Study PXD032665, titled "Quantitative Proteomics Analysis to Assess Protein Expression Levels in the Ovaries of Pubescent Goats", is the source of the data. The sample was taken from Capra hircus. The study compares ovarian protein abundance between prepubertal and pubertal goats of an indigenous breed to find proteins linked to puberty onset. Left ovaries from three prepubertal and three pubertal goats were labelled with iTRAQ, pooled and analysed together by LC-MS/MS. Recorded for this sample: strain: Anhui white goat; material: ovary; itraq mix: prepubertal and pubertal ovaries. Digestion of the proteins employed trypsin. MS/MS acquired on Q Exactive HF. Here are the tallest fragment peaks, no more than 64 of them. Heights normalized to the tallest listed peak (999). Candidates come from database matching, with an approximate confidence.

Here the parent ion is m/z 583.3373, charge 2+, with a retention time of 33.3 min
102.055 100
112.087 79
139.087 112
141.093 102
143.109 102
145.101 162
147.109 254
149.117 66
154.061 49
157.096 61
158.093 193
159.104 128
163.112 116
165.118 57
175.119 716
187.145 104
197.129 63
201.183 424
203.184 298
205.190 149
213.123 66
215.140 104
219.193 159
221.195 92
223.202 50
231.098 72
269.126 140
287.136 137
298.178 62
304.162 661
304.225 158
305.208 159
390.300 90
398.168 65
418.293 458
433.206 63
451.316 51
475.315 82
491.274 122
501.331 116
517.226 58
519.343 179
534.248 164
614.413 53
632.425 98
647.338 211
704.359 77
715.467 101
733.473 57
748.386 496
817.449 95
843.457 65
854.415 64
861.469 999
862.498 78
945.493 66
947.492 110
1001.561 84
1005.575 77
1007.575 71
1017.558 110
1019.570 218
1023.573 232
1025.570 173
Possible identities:
1) [+304.2054]-LTLTEER: confident
Modified residues: an iTRAQ 8-plex tag on the N-terminus; Calculated mass: 1164.6657 Da; Backbone bonds with an ion: 6 of 6; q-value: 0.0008; Observed mass: 1164.660 Da
Explained peaks: 102.055 -> imm. E | 112.087 -> imm. R-NH3 | 158.093 -> y1-NH3 | 175.119 -> y1 | 287.136 -> y2-NH3 | 304.162 -> y2 | 390.300 -> a1 | 418.293 -> b1 | 433.206 -> y3 | 501.331 -> b2-H2O | 517.226 -> y4-NH3 | 519.343 -> b2 | 534.248 -> y4 | 614.413 -> b3-H2O | 632.425 -> b3 | 647.338 -> y5 | 715.467 -> b4-H2O | 733.473 -> b4 | 748.386 -> y6